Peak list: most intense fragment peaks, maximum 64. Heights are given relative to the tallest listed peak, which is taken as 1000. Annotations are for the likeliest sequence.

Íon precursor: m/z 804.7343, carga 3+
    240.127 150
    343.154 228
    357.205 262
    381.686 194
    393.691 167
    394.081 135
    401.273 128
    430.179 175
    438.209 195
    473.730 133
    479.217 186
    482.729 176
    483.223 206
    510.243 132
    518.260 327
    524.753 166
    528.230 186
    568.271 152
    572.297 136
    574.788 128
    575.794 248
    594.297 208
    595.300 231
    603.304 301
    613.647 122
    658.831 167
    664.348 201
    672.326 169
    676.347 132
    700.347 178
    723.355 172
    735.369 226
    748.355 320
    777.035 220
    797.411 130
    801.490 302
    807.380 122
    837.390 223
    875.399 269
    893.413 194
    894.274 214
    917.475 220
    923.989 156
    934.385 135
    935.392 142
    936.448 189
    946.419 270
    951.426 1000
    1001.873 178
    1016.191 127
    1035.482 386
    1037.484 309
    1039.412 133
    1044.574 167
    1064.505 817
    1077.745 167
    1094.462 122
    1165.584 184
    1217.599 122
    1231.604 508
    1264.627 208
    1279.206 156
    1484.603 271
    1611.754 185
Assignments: 594.297 y5, 837.390 y7 +NE, 951.426 y8 +N, 1064.505 y9 +L, 1264.627 y11 +TV, 893.413 b8, 482.729 b9²⁺ +A, 1035.482 b10 +A, 574.788 b11²⁺ +I, 934.385 y8-NH3, 875.399 b8-H2O, 438.209 b8-H2O²⁺, 473.730 b9-H2O²⁺, 1231.604 b12-H2O, 935.392 y8-NH3 iso1
Rank 1: LHPM[Oxidation]SQ[Ammonia-loss]LSAAITVLNNESNFAR, less likely, 25% / LHP[Oxidation]MSQ[Ammonia-loss]LSAAITVLNNESNFAR, less likely, 10%

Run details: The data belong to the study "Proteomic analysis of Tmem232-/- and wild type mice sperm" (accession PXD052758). The specimen is from Mus musculus. Sperm lysed in 8 M urea with protease inhibitors, sonicated, BCA-quantified, trypsin-digested, TMT-labelled; UPLC coupled to timsTOF Pro; MaxQuant search against UniProt mouse. Experimental condition: material: sperm from caudal epididymis; time: 8 weeks old; multiplexed genotypes: Tmem232 knockout and wild type. The proteins were cleaved with trypsin. The mass spectrometer used for acquisition was timsTOF Pro. The peak lists were processed by MaxQuant, which moves fragments of known charge to their 1+ m/z.